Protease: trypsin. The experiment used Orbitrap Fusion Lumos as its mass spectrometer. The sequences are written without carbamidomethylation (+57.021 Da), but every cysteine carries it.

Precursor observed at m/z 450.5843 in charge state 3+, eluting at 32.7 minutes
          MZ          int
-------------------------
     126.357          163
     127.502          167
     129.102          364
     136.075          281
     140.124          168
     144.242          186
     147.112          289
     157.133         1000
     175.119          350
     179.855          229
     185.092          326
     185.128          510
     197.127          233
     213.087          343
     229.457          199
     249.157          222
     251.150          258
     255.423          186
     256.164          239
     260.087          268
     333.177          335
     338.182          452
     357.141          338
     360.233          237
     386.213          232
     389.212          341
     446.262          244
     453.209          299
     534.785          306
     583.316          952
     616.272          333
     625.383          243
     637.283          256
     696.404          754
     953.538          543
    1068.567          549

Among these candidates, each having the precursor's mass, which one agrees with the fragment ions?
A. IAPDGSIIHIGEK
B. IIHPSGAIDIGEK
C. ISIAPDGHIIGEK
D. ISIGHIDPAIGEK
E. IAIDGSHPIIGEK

IAPDGSIIHIGEK, listed as A.

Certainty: very strong
Assignments:
ion	m/z
y1-H2O	129.102
y1	147.112
a2	157.133
internal PD-CO	185.092
b2	185.128
internal PD	213.087
internal IH	251.150
internal DGS	260.087
y3	333.177
internal PDGS	357.141
y11 3+	389.212
y4	446.262
y10 2+	534.785
y5	583.316
y6	696.404
y9	953.538
y10	1068.567